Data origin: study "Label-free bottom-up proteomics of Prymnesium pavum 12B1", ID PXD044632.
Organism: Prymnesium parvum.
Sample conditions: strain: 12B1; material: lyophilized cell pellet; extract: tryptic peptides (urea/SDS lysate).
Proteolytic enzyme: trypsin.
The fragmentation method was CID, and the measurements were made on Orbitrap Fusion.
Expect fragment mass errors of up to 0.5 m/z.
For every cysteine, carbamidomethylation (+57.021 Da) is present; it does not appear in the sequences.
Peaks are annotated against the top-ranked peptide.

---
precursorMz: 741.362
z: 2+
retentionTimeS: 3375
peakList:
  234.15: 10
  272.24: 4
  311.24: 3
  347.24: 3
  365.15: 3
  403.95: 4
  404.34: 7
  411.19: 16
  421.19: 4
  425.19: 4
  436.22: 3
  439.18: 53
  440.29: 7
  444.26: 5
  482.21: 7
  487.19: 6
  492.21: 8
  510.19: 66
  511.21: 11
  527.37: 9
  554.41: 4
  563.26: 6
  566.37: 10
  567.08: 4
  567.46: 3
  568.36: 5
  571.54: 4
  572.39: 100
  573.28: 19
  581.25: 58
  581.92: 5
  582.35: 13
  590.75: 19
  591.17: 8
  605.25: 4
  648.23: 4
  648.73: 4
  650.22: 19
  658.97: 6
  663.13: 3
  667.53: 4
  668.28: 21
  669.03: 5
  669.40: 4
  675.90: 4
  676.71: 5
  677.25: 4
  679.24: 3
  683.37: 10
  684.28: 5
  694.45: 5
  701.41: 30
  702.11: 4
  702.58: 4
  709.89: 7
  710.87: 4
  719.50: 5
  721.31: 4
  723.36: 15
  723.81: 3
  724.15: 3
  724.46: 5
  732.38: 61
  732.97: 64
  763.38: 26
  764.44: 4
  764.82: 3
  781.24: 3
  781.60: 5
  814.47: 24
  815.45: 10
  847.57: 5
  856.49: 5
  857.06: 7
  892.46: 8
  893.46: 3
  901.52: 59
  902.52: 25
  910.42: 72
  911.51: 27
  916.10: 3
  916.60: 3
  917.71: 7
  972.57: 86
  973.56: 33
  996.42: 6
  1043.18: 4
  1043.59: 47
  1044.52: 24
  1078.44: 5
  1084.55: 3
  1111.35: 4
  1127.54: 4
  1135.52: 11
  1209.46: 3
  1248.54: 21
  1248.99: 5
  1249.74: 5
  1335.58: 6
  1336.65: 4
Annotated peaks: 234.15: y2 +SK; 347.24: y3 +L; 404.34: y4 +G; 572.39: y6 +PA; 701.41: y7 +E; 814.47: y8 +L; 901.52: y9 +S; 972.57: y10 +A; 1043.59: y11 +A; 590.75: y12^2 +H; 439.18: b4; 510.19: b5 +A; 581.25: b6 +A; 668.28: b7 +S; 910.42: b9 +LE; 1078.44: b11 +PA; 1135.52: b12 +G; 1248.54: b13 +L; 1335.58: b14 +S; 554.41: y6-18; 683.37: y7-18; 421.19: b4-18; 492.21: b5-18; 563.26: b6-18; 650.22: b7-18; 763.38: b8-18; 892.46: b9-18; 411.19: a4; 482.21: a5; 732.38: p-18^2; 440.29: b4+i; 511.21: b5+i; 573.28: y6+i; 764.44: b8-18+i; 815.45: y8+i; 893.46: b9-18+i; 902.52: y9+i; 911.51: b9+i; 973.56: y10+i; 1044.52: y11+i; 1336.65: b14+i
Hits:
- (fo)-GTDHAASLEPAGLSK [85%]
PTMs: formylation on the N-terminus
Molecular formula: C62H100N18O24
Monoisotopic mass: 1480.7158 Da
Intensity explained: 75%
Backbone bonds with an ion: 11 of 14
Measured neutral mass: 1480.709 Da